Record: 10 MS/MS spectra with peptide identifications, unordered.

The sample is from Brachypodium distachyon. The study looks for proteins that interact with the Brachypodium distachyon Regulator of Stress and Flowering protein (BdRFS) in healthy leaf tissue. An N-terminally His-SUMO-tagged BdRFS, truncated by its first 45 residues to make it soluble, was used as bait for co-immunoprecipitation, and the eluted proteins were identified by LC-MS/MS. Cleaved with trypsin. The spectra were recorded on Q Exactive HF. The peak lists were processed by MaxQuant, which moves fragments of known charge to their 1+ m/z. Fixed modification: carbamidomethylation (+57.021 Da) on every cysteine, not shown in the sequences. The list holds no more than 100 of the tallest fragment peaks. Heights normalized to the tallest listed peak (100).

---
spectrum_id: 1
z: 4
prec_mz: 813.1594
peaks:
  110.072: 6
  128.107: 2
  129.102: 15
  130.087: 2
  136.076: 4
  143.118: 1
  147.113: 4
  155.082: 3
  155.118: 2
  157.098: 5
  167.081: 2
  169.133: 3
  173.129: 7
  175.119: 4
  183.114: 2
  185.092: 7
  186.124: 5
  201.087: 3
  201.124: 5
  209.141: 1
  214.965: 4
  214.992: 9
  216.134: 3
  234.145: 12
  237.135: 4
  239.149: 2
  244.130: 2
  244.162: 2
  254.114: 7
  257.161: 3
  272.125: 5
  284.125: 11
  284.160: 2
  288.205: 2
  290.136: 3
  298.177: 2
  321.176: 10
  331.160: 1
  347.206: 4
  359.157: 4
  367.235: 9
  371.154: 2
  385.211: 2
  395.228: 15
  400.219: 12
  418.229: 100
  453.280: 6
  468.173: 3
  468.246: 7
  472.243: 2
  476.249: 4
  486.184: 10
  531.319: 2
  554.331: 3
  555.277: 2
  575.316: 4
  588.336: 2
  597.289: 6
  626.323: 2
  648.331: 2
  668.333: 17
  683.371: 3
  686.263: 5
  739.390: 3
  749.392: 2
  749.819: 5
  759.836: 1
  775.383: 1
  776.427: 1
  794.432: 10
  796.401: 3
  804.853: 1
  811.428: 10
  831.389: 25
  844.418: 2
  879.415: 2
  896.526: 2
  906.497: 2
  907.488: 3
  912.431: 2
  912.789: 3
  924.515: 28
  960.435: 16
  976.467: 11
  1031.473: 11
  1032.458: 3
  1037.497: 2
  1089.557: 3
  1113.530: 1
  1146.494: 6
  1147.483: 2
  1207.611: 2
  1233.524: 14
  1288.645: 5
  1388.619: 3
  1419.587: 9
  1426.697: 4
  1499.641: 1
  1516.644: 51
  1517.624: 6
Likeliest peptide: VTTTIGFGSPNKANSYSVHGAALGTNEVEATR
Probability correct: 90%
PTMs: none; Molecular formula: C139H221N41O49; Error: +0.7 ppm; Share of listed intensity explained: 10%; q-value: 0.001; Species: Brachypodium distachyon; Residues the ladder does not order: V1-T2, T3-H19, G20-A22, G24-E27, A30-T31
Fragment ions: 175.119 y1, 347.206 y3, 476.249 y4, 575.316 y5, 976.467 y9, 1089.557 y10, 1288.645 y13, 201.124 b2, 183.114 b2-H2O, 284.160 b3-H2O, 385.211 b4-H2O, 1207.611 b25-H2O^2+, 173.129 a2, 110.072 immonium H, 136.076 immonium Y

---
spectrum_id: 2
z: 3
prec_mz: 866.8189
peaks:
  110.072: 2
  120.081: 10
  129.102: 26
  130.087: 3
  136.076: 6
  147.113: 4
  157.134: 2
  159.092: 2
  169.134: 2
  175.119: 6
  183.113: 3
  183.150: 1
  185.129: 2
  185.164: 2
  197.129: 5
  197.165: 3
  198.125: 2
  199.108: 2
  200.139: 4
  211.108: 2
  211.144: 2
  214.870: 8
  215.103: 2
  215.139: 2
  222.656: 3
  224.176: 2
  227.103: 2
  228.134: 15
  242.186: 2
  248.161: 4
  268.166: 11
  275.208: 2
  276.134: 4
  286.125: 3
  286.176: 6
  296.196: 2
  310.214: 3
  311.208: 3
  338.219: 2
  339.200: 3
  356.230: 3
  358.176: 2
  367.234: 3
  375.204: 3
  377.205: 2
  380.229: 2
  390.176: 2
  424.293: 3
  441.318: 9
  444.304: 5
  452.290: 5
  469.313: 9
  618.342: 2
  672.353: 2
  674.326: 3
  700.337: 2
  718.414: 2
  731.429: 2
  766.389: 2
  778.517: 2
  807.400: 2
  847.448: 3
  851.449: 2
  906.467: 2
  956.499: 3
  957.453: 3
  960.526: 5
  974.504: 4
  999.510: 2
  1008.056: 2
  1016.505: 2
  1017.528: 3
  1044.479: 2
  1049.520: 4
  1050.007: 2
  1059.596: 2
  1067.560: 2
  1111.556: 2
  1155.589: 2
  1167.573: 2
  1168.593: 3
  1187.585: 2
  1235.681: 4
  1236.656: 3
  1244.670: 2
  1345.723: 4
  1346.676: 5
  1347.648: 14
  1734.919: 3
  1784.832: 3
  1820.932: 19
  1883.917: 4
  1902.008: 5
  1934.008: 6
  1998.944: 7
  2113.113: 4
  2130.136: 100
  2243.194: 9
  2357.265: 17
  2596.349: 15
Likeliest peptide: KLNLPVLPTTTIGSFPQTMDLRR
Probability correct: 90%
PTMs: none; Molecular formula: C116H196N32O33S; Error: -0.6 ppm; Share of listed intensity explained: 49%; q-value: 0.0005; Species: Brachypodium distachyon; Residues the ladder does not order: P5-V6, P8-D20, L21-R22
Fragment ions: 175.119 y1, 444.304 y3, 222.656 y3^2+, 1820.932 y16, 1934.008 y17, 2130.136 y19, 2357.265 y21, 1235.681 y22^2+, 242.186 b2, 356.230 b3, 469.313 b4, 778.517 b7, 999.510 y8-NH3, 2113.113 y19-NH3, 224.176 b2-H2O, 338.219 b3-H2O, 339.200 b3-NH3, 452.290 b4-NH3, 441.318 a4, 169.134 internal-PV-CO, 183.150 internal-LP-CO, 197.129 internal-PV, 199.108 internal-PT, 200.139 internal-LN-CO, 211.144 internal-LP, 215.139 internal-TI, 228.134 internal-LN, 310.214 internal-LPV, 120.081 immonium F

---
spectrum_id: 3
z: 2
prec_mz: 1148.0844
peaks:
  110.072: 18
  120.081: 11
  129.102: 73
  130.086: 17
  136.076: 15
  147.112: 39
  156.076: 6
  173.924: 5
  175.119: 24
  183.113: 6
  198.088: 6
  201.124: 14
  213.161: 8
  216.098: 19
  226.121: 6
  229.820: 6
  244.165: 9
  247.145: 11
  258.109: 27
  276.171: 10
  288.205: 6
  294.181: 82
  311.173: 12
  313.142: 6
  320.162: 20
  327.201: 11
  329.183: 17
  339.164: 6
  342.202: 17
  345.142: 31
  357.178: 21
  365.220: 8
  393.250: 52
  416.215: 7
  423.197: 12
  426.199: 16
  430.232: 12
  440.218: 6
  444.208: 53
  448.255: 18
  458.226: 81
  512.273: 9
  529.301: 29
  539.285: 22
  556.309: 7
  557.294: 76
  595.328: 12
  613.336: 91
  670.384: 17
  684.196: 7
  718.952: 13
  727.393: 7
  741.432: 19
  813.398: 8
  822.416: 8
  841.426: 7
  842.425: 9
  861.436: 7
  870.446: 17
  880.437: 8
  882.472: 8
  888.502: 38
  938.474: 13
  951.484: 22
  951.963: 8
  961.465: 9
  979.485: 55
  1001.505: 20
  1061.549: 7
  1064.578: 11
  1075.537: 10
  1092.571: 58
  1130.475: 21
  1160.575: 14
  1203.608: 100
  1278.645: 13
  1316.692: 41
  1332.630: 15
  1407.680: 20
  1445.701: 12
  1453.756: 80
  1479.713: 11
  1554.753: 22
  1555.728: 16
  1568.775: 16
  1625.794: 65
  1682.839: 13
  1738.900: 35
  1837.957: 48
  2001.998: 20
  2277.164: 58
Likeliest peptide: ISQEVLGDHLGEEFKGYVFK
Probability correct: 99%
PTMs: none; Molecular formula: C106H159N25O32; Error: -1.8 ppm; Share of listed intensity explained: 82%; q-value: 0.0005; Species: Brachypodium distachyon; Residues the ladder does not order: I1-S2, G11-E12
Fragment ions: 147.112 y1, 294.181 y2, 393.250 y3, 556.309 y4, 613.336 y5, 741.432 y6, 888.502 y7, 1203.608 y10, 1316.692 y11, 1453.756 y12, 1568.775 y13, 1625.794 y14, 813.398 y14^2+, 1738.900 y15, 1837.957 y16, 201.124 b2, 329.183 b3, 458.226 b4, 557.294 b5, 670.384 b6, 727.393 b7, 842.425 b8, 979.485 b9, 1092.571 b10, 1278.645 b12, 1407.680 b13, 1554.753 b14, 1682.839 b15, 870.446 b16^2+, 951.963 b17^2+, 2001.998 b18, 1001.505 b18^2+, 129.102 y1-H2O, 130.086 y1-NH3, 276.171 y2-H2O, 183.113 b2-H2O, 311.173 b3-H2O, 440.218 b4-H2O, 539.285 b5-H2O, 961.465 b9-H2O, 1075.537 b10-NH3, 861.436 b16-H2O^2+, 430.232 a4, 529.301 a5, 1064.578 a10, 198.088 internal-SQ-H2O, 213.161 internal-VL, 216.098 internal-SQ, 247.145 internal-VF, 258.109 internal-QE, 320.162 internal-GYV, 342.202 internal-EVL, 345.142 internal-SQE, 357.178 internal-QEV, 423.197 internal-LGDH, 444.208 internal-SQEV, 448.255 internal-KGYV, 110.072 immonium H, 120.081 immonium F, 136.076 immonium Y

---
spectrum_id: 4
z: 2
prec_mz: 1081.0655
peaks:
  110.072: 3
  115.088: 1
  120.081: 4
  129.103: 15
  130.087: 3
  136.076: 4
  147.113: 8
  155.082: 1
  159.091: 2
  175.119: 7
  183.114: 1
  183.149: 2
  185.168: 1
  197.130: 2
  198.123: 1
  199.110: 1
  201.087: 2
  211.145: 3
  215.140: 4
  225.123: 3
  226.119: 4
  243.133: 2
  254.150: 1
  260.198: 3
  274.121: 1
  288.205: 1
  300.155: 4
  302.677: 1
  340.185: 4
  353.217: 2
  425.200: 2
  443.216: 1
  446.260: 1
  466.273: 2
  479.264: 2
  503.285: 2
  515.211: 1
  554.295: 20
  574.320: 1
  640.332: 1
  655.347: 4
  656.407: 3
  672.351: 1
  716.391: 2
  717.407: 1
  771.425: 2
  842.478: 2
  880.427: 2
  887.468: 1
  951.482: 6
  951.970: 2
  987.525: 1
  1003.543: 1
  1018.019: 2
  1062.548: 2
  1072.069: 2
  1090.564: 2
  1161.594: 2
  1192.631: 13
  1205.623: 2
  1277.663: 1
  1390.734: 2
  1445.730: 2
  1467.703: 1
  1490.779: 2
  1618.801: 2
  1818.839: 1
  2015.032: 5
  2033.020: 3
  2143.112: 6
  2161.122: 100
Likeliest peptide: KTLAEEVNAAFRDAAANELK
Probability correct: 99%
PTMs: none; Molecular formula: C93H153N27O32; Error: -0.5 ppm; Share of listed intensity explained: 55%; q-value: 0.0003; Species: Brachypodium distachyon; Residues the ladder does not order: T2-E5, N8-A9, A10-F11, R12-D13, N17-E18
Fragment ions: 147.113 y1, 260.198 y2, 503.285 y4, 574.320 y5, 716.391 y7, 987.525 y9, 1205.623 y11, 1390.734 y13, 1618.801 y15, 2033.020 y19, 672.351 b6, 771.425 b7, 1445.730 b13, 951.482 b18^2+, 2015.032 b19, 129.103 y1-H2O, 130.087 y1-NH3, 1072.069 precursor-H2O^2+, 2161.122 precursor, 120.081 immonium F

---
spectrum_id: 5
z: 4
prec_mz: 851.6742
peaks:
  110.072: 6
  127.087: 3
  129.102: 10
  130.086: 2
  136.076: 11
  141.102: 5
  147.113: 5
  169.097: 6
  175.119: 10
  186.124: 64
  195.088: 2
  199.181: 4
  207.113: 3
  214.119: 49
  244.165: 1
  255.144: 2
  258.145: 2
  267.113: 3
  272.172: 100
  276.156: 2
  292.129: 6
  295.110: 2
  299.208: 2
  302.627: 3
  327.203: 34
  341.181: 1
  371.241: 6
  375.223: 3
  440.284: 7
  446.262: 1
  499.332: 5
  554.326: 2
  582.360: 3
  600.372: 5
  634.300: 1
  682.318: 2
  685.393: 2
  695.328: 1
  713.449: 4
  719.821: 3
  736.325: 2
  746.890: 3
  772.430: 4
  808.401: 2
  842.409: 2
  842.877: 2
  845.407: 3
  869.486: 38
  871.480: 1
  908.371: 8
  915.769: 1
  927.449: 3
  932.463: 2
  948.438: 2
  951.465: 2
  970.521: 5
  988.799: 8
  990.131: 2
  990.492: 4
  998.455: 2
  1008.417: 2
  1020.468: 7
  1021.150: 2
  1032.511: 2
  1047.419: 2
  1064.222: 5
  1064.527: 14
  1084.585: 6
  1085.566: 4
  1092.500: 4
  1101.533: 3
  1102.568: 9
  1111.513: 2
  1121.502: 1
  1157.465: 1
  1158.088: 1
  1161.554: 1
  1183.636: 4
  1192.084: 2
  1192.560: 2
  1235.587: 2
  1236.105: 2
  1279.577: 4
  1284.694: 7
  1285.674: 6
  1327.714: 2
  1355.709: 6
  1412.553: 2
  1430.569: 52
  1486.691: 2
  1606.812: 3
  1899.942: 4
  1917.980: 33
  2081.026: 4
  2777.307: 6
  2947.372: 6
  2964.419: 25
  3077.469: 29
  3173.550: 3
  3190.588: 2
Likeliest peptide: NVIIWGNHSSSQYPDVNHATVNTPSGEKPVR
Probability correct: 95%
PTMs: none; Molecular formula: C148H227N45O48; Error: -0.8 ppm; Share of listed intensity explained: 53%; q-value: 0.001; Species: Brachypodium distachyon; Residues the ladder does not order: N1-V2, W5-H8, S10-Q12, P14-V16, G26-E27, P29-V30
Fragment ions: 175.119 y1, 371.241 y3, 186.124 y3^2+, 499.332 y4, 685.393 y6, 772.430 y7, 258.145 y7^3+, 869.486 y8, 970.521 y9, 1084.585 y10, 1183.636 y11, 1284.694 y12, 1355.709 y13, 746.890 y14^2+, 1606.812 y15, 1917.980 y18, 2081.026 y19, 1192.084 y22^2+, 1235.587 y23^2+, 2964.419 y27, 988.799 y27^3+, 3077.469 y28, 3190.588 y29, 214.119 b2, 327.203 b3, 440.284 b4, 1486.691 b13, 1899.942 y18-H2O, 1032.511 y19-NH3^2+, 2947.372 y27-NH3, 3173.550 y29-NH3, 299.208 a3, 292.129 internal-QY, 110.072 immonium H, 136.076 immonium Y

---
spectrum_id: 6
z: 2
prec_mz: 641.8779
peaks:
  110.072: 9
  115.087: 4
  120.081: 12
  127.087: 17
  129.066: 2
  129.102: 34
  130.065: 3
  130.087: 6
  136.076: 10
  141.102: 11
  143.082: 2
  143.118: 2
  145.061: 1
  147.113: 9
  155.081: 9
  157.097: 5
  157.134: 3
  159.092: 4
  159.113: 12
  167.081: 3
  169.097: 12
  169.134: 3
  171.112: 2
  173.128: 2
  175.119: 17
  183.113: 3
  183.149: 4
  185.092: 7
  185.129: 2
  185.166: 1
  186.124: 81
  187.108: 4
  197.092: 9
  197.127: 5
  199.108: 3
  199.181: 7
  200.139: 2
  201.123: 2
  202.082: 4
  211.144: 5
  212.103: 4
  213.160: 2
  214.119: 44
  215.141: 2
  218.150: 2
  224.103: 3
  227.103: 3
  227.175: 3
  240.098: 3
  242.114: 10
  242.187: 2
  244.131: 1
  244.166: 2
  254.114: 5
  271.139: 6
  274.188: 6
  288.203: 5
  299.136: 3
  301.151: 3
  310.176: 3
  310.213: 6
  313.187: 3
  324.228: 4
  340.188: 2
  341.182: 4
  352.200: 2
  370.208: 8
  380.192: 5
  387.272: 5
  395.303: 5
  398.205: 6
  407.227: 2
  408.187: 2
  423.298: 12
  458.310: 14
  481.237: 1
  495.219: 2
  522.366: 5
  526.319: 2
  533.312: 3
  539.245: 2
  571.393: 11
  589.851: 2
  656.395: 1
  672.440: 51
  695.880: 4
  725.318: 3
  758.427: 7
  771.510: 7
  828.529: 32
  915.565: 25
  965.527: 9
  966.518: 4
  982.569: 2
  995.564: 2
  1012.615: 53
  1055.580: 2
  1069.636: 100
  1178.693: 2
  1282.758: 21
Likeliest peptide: NVGPSGVTIAIVR
Probability correct: 99%
PTMs: none; Molecular formula: C56H99N17O17; Error: +0.6 ppm; Share of listed intensity explained: 67%; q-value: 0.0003; Species: Brachypodium distachyon; Residues the ladder does not order: N1-V2
Fragment ions: 175.119 y1, 274.188 y2, 387.272 y3, 458.310 y4, 571.393 y5, 672.440 y6, 771.510 y7, 828.529 y8, 915.565 y9, 1012.615 y10, 1069.636 y11, 214.119 b2, 271.139 b3, 526.319 y11-H2O^2+, 197.092 b2-NH3, 254.114 b3-NH3, 495.219 b6-NH3, 186.124 a2, 127.087 internal-GP-CO, 129.102 internal-VG-CO, 145.061 internal-SG, 155.081 internal-GP, 157.097 internal-VG, 157.134 internal-IA-CO, 167.081 internal-PS-H2O, 173.128 internal-VT-CO, 183.113 internal-VT-H2O, 185.092 internal-PS, 185.129 internal-IA, 185.166 internal-IV-CO, 197.127 internal-TI-H2O, 201.123 internal-VT, 213.160 internal-IV, 215.141 internal-TI, 224.103 internal-GPS-H2O, 242.114 internal-GPS, 244.131 internal-SGV, 299.136 internal-GPSG, 341.182 internal-VGPS

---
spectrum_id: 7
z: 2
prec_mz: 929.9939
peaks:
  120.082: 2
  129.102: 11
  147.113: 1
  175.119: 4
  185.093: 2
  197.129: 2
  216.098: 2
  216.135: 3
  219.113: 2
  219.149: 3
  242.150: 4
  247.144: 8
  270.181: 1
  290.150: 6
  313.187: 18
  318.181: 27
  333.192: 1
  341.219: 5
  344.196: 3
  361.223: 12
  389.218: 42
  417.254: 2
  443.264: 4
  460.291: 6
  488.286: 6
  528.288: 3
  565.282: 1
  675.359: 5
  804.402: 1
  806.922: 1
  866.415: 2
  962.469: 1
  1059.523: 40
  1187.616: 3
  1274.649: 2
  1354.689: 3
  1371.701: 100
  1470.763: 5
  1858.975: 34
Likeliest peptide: VFAAVPSKPSAEFPNAAR
Probability correct: 99%
PTMs: none; Molecular formula: C85H131N23O24; Error: -0.3 ppm; Share of listed intensity explained: 91%; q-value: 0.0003; Species: Brachypodium distachyon; Residues the ladder does not order: V1-F2, S10-A11, P14-A17
Fragment ions: 175.119 y1, 528.288 y5, 675.359 y6, 804.402 y7, 962.469 y9, 1059.523 y10, 1187.616 y11, 1274.649 y12, 1371.701 y13, 1470.763 y14, 806.922 y16^2+, 247.144 b2, 318.181 b3, 389.218 b4, 488.286 b5, 219.149 a2, 361.223 a4, 460.291 a5, 1858.975 precursor, 185.093 internal-PS, 197.129 internal-VP, 216.135 internal-SK, 219.113 internal-FA, 242.150 internal-AAV, 290.150 internal-FAA, 313.187 internal-PSK, 120.082 immonium F

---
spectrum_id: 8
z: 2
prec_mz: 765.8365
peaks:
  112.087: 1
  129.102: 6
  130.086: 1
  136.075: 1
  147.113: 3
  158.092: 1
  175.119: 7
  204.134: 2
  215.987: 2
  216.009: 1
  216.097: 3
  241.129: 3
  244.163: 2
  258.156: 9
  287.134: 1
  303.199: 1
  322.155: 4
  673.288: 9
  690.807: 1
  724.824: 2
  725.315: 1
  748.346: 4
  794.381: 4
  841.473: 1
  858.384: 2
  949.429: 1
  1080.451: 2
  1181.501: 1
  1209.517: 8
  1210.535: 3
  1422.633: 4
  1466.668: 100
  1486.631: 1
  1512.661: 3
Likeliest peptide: TREGNDLYMEM[Oxidation]R
Probability correct: 90%
PTMs: oxidation on M11; Molecular formula: C61H99N19O23S2; Error: -1.2 ppm; Share of listed intensity explained: 25%; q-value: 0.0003; Residues the ladder does not order: T1-R2, E3-D6, L7-Y8, M9-E10
Fragment ions: 175.119 y1, 322.155 y2, 858.384 y6, 258.156 b2, 673.288 b6, 949.429 b8, 1209.517 b10, 158.092 y1-NH3, 794.381 y6-CH4SO, 241.129 b2-NH3, 112.087 immonium R-NH3, 136.075 immonium Y

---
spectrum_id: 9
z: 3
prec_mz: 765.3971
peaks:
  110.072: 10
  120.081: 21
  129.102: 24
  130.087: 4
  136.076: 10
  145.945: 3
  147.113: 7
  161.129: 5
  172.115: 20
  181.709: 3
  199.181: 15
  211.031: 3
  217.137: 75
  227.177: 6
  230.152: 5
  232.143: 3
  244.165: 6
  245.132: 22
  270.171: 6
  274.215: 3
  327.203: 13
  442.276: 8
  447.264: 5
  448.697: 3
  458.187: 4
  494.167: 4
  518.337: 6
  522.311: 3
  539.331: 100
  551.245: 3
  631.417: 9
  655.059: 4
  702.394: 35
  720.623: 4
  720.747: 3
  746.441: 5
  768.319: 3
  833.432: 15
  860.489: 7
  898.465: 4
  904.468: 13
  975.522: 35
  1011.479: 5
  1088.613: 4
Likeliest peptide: MIPTKPM[Oxidation]VVETFAMYPPLGR
Probability correct: 90%
PTMs: oxidation on M7; Molecular formula: C105H168N24O27S3; Error: +0.9 ppm; Share of listed intensity explained: 60%; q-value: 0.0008; Species: Brachypodium distachyon; Residues the ladder does not order: M1-I2, P3-F12, P17-L18, G19-R20
Fragment ions: 232.143 y2, 442.276 y4, 539.331 y5, 270.171 y5^2+, 702.394 y6, 833.432 y7, 904.468 y8, 245.132 b2, 522.311 y5-NH3, 217.137 a2, 230.152 internal-TK, 327.203 internal-PTK, 120.081 immonium F, 136.076 immonium Y

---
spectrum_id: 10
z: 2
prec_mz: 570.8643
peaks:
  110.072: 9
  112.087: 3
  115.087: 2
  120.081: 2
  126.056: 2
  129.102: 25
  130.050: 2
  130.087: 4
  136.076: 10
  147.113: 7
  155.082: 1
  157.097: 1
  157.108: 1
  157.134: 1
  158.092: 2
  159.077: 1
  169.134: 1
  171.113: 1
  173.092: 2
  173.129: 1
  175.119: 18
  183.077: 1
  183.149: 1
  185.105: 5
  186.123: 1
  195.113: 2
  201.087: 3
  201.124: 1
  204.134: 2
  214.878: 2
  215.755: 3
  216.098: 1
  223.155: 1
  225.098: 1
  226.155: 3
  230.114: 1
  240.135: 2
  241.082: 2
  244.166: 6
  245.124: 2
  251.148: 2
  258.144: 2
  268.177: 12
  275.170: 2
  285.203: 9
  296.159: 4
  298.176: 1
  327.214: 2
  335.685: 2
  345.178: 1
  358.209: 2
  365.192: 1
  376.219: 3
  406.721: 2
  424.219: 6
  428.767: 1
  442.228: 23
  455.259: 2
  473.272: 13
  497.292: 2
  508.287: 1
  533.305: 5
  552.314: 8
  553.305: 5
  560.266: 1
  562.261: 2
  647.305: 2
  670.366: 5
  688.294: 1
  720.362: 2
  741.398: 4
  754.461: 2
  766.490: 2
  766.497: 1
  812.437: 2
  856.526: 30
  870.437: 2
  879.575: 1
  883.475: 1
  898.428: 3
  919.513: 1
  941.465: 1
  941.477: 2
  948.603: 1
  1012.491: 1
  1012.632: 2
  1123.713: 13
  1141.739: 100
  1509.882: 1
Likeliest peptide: KRPSILALSR
Probability correct: 95%
PTMs: none; Molecular formula: C50H93N17O13; Error: +0.1 ppm; Share of listed intensity explained: 20%; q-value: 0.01; Species: Brachypodium distachyon; Residues the ladder does not order: P3-A7
Fragment ions: 175.119 y1, 856.526 y8, 428.767 y8^2+, 1012.632 y9, 285.203 b2, 766.490 b7, 879.575 b8, 157.108 y1-H2O, 158.092 y1-NH3, 245.124 y2-NH3, 358.209 y3-NH3, 268.177 b2-NH3, 948.603 b9-H2O, 112.087 immonium R-NH3